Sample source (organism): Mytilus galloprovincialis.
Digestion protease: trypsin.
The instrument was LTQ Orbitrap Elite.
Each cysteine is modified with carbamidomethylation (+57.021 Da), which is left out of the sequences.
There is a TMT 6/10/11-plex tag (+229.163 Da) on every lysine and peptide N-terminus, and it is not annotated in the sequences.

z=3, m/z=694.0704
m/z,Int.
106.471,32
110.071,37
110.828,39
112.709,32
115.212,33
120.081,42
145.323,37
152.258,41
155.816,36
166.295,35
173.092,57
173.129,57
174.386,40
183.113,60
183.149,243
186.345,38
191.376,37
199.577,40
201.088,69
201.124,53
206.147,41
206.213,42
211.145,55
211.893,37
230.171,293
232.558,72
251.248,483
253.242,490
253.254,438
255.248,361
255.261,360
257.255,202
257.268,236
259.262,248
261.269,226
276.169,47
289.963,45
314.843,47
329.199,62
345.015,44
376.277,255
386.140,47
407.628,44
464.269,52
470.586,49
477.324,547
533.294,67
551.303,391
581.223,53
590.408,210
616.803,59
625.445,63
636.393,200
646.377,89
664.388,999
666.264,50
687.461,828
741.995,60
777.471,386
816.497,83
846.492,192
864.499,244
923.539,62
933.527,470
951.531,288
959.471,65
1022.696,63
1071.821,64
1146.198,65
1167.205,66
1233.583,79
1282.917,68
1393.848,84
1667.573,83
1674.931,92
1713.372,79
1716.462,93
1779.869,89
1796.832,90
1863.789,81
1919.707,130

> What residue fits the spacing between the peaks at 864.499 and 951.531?
They sit 87.032 apart, and that matches serine (S) (residue mass 87.032).

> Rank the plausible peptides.
SFSLLSSIEAEPITK
Confidence: 99%
Other candidates: n/a

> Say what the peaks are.
120.081 -> immonium F, 173.092 -> int(EA-CO), 173.129 -> int(SL-CO), 183.113 -> int(SL-H2O), 183.149 -> int(PI-CO), 201.088 -> int(EA), 201.124 -> int(SL), 211.145 -> int(PI), 230.171 -> cleaved tag, 376.277 -> y1, 464.269 -> b2, 477.324 -> y2, 533.294 -> b3-H2O, 551.303 -> b3, 590.408 -> y3, 636.393 -> a4, 646.377 -> b4-H2O, 664.388 -> b4, 687.461 -> y4, 777.471 -> b5, 816.497 -> y5, 846.492 -> b6-H2O, 864.499 -> b6, 923.539 -> a7, 933.527 -> b7-H2O, 951.531 -> b7

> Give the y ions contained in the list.
y1, y2, y3, y4 and y5.